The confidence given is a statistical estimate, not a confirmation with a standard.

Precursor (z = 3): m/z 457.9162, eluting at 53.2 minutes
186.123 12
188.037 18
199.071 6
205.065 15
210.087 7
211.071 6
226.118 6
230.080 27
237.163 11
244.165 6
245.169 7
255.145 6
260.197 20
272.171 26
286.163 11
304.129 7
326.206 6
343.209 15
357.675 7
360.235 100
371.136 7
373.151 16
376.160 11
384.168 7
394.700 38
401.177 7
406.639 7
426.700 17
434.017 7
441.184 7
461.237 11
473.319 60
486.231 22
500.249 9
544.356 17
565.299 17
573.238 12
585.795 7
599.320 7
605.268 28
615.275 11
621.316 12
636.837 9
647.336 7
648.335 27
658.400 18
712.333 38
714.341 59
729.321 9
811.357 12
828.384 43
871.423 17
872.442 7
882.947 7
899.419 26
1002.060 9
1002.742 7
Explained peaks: y3 +GKR 360.235; y4 +I 473.319; y4^2 237.163; y5 +A 544.356; y6 +N 658.400; y11^2 636.837; b4 486.231; b5 +I 599.320; b6 +D 714.341; b6^2 357.675; b7 +N 828.384; b8 +A 899.419; b7-NH3 811.357; a3 343.209; a8 871.423; internal GK 186.123; internal DRDI 500.249
Possible identities:
  VDRDIDNAIGKR (confidence 99%)
PTMs: none
Chemical formula: C56H98N20O20
Precursor mass error: +0.1 ppm
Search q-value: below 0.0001
Taxon: Chlorobaculum tepidum
Measured neutral mass: 1370.727 Da
Stretches of unproven order: D2-D4, G10-R12

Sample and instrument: The sample originates from Chlorobaculum tepidum TLS. The sample: material: whole cell lysate; time: 40 hours post incubation. Protease used: trypsin. MS2 fragmentation method: HCD.